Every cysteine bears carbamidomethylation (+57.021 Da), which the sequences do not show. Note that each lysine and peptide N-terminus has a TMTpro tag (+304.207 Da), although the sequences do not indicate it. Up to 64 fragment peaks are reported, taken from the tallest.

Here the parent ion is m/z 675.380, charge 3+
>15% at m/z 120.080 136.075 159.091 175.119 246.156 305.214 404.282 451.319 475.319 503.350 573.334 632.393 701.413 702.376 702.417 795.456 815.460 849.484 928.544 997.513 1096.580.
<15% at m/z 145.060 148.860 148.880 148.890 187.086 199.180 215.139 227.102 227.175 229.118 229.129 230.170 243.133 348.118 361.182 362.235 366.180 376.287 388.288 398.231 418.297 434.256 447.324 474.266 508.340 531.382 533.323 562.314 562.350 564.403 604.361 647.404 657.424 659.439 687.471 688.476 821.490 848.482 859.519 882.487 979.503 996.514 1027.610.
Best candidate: VVEYSDVILEVLDAR
ID confidence: 99%
Elemental formula: C85[13C]7H151N19[15N]2O29; Calculated mass: 2023.1162 Da; Bond coverage: 14 of 14; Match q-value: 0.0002; Source protein: Guanine nucleotide-binding protein-like 3-like protein (Gnl3l, Q6PGG6); Position in protein: 124-138; Residues the ladder does not order: none
Interpreted peaks: 175.119 is y(1), 246.156 is y(2), 361.182 is y(3), 474.266 is y(4), 573.334 is y(5), 702.376 is y(6), 815.460 is y(7), 928.544 is y(8), 1027.610 is y(9), 404.282 is b(1), 503.350 is b(2), 632.393 is b(3), 795.456 is b(4), 882.487 is b(5), 997.513 is b(6), 1096.580 is b(7), 229.129 is y(2)-NH3, 979.503 is b(6)-H2O, 376.287 is a(1), 199.180 is internal-IL-CO, 215.139 is internal-LE-CO, 227.175 is internal-IL, 229.118 is internal-VE, 243.133 is internal-LE, 136.075 is Y immonium, 305.214 is tag ion

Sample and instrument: Species of origin: Mus musculus. The sample: material: chondrocytes; extract: total protein (unenriched); fraction: 02. Protease for the digest: trypsin. Instrument used: Orbitrap Fusion Lumos.